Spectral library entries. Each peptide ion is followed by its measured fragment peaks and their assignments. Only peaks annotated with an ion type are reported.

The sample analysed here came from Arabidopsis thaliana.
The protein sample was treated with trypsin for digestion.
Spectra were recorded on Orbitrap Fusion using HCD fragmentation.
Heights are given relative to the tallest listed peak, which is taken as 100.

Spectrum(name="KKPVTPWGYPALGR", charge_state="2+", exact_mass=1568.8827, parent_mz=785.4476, mz_array=[159.0903, 169.1328, 175.1181, 197.1274, 201.1234, 226.1544, 240.1698, 257.1964, 284.1405, 298.1753, 325.2221, 345.2277, 426.2683, 496.2856, 508.7680, 513.3127, 536.3560, 554.3658, 559.2934, 648.3453, 657.3516, 676.3742, 712.3982, 721.3996, 733.3990, 919.4775, 1016.5292, 1117.5759, 1216.6417, 1313.6970], intensity_array=[2, 13, 3, 17, 3, 3, 3, 17, 2, 23, 3, 2, 4, 3, 18, 15, 3, 10, 16, 8, 16, 3, 4, 20, 15, 11, 100, 32, 7, 84], label=["immonium W", "int(PV-CO)", "y1", "int(PV)", "int(VT)", "int(KP)", "b2-NH3", "b2", "int(PW)", "int(PVT)", "int(KPV)", "y3", "int(KPVT)", "y5-NH3", "y9++", "y5", "b5-H2O", "b5", "y10++", "y12-H2O++", "y12++", "y6", "y13-H2O++", "y13++", "y7", "y8", "y9", "y10", "y11", "y12"])
Estimated probability: 0.99